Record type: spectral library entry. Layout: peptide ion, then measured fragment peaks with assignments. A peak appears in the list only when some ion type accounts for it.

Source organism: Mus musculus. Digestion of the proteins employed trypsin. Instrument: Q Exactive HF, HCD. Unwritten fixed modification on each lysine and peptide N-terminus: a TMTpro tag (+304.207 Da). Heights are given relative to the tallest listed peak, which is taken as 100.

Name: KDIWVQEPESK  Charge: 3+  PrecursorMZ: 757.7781
305.215	10	intact tag
426.777	91	b2++
451.322	39	y1
483.320	42	b3++
538.355	40	y2
576.360	71	b4++
625.895	24	b5++
667.397	22	y3
689.924	21	b6++
754.444	8	b7++
764.451	100	y4
852.548	38	b2
875.480	8	y5-H2O
893.496	8	y5
1004.528	10	y6-NH3
1021.552	10	y6
1151.713	6	b4
Confidence in the match: very likely, 90%

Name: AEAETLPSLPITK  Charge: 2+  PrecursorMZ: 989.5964
167.082	2	internal PS-H2O
183.150	1	internal LP-CO
185.093	3	internal PS
211.145	3	internal LP
280.167	6	internal LPS-H2O
298.177	5	internal LPS
305.215	15	intact tag
312.193	2	internal TLP
348.258	9	a1
376.253	24	b1
395.230	2	internal PSLP
451.321	36	y1
477.301	5	a2
505.296	31	b2
548.339	4	a3
552.370	45	y2
576.334	25	b3
665.457	2	y3
677.383	8	a4
705.378	50	b4
744.498	4	y4-H2O
762.508	100	y4
778.431	9	a5
788.415	32	b5-H2O
806.426	69	b5
875.592	12	y5
891.516	13	a6
901.500	30	b6-H2O
919.510	55	b6
962.624	2	y6
1016.563	2	b7
1041.667	4	y7-H2O
1059.679	39	y7
1085.588	9	b8-H2O
1103.597	11	b8
1172.760	4	y8
1188.682	2	a9
1198.671	7	b9-H2O
1216.680	5	b9
Confidence in the match: near certain, 99%

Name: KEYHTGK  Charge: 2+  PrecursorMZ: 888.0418
305.215	38	intact tag
451.322	25	y1
508.344	85	y2
583.847	10	b4++
609.393	100	y3
709.524	19	a1
728.442	13	y4-H2O
737.520	82	b1
746.453	97	y4
838.569	16	a2
866.564	96	b2
879.035	31	precursor-H2O++
909.517	62	y5
1001.633	46	a3
1020.547	16	y6-H2O
1029.629	82	b3
1038.560	55	y6
1138.692	47	a4
1166.689	94	b4
1239.742	15	a5
1249.724	10	b5-H2O
1267.736	30	b5
1324.757	17	b6
Confidence in the match: near certain, 99%

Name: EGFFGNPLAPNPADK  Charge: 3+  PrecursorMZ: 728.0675
120.081	21	immonium F
141.103	3	internal AP-CO
169.097	5	internal AP
183.150	8	internal PL-CO
184.109	4	internal NP-CO
211.145	11	internal PL
212.104	32	internal NP
282.182	4	internal PLA
367.723	17	y4++
451.321	26	y1
566.349	18	y2
610.356	4	a3
637.387	15	y3
638.349	45	b3
734.441	68	y4
785.419	15	b4
842.443	26	b5
928.487	14	a6
945.536	17	y6
956.483	100	b6
1166.623	7	b8
Confidence in the match: near certain, 99%